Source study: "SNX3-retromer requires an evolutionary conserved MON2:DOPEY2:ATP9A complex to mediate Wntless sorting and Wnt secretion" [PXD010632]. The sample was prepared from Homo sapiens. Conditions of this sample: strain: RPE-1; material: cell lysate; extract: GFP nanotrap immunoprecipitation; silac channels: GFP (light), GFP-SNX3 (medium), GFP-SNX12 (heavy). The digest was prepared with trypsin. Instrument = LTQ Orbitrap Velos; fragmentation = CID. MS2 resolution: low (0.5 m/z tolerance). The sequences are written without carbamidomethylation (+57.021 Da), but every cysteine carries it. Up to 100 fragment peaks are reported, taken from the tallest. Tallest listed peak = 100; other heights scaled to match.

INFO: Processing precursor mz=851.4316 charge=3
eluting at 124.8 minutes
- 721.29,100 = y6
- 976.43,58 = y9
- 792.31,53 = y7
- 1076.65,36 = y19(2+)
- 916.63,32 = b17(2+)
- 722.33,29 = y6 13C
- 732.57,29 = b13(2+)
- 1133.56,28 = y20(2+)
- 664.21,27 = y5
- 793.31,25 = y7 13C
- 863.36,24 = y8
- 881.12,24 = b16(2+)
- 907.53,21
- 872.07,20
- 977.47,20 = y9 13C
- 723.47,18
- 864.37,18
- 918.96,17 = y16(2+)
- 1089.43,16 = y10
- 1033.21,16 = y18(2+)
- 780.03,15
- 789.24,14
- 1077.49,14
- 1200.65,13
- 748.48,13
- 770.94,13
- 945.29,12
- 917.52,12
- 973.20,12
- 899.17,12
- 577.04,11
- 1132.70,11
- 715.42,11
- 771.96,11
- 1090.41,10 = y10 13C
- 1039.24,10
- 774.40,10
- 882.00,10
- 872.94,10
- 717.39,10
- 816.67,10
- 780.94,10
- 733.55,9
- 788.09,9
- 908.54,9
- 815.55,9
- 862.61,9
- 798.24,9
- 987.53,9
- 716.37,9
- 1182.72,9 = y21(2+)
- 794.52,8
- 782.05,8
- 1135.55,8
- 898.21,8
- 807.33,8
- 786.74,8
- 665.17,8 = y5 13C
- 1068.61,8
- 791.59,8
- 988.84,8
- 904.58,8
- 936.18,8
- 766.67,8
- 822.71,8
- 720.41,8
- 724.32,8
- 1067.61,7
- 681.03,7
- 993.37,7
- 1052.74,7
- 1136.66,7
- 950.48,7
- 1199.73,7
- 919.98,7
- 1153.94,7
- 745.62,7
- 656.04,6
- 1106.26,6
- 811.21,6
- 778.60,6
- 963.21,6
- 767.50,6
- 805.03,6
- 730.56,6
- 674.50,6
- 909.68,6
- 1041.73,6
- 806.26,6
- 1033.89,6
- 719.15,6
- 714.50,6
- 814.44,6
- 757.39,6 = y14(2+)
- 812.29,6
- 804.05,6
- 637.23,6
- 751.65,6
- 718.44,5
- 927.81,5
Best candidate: STVLSLDWHPNNVLLAAGSCDFK[Label:13C(6)15N(2)]
ID confidence: confident
Formula: C107[13C]6H174N28[15N]2O35S; Calculated mass: 2551.2621 Da; Error: +4.3 ppm; Share of listed intensity explained: 44%; Stretches of unproven order: S1-T2, L6-D7, W8-H9, P10-V13, S19-K23